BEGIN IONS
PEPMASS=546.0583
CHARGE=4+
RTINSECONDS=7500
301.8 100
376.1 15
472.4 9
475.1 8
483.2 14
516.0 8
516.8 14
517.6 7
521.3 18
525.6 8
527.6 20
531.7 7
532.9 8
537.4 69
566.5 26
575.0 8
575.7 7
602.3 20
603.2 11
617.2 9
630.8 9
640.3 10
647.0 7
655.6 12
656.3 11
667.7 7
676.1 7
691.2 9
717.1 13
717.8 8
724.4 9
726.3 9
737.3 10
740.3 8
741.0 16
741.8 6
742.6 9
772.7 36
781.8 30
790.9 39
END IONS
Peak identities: 301.8: y3 2+, 790.9: b13 2+, 566.5: y8 2+ or b9-H2O 2+, 602.3: y3, 516.8: y7 2+ or b8-H2O 2+, 717.1: b12-H2O 2+, 640.3: b10 2+, 617.2: y9 2+, 726.3: b12 2+, 667.7: y10 2+
Interpretation: [TMT6plex]-YIAIASTTVETAEPEK[TMT6plex]
Confidence: 0.90
Also possible: n/a
Formula: C92[13C]8H163N19[15N]2O32; Calculated mass: 2180.1982 Da; Precursor mass error: +2.7 ppm; Matched intensity: 38%; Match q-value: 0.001; Protein: Rab GDP dissociation inhibitor alpha (Gdi1, P50396); Location: 349-364; Organism: Mus musculus; Precursor neutral mass: 2180.204 Da; Stretches of unproven order: Y1-S6, T8-E10, T11-A12, P14-K16

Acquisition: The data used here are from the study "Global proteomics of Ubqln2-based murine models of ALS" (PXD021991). Organisms in this study: Homo sapiens and Mus musculus. Conditions of this sample: material: hippocampus; tmt channels: Ubqln2 knockout and wild type littermates mixed; method: TMT10-plex SPS-MS3, Orbitrap Fusion; fraction: 6. The digest was prepared with trypsin. These are CID spectra. Expect fragment mass errors of up to 0.5 m/z.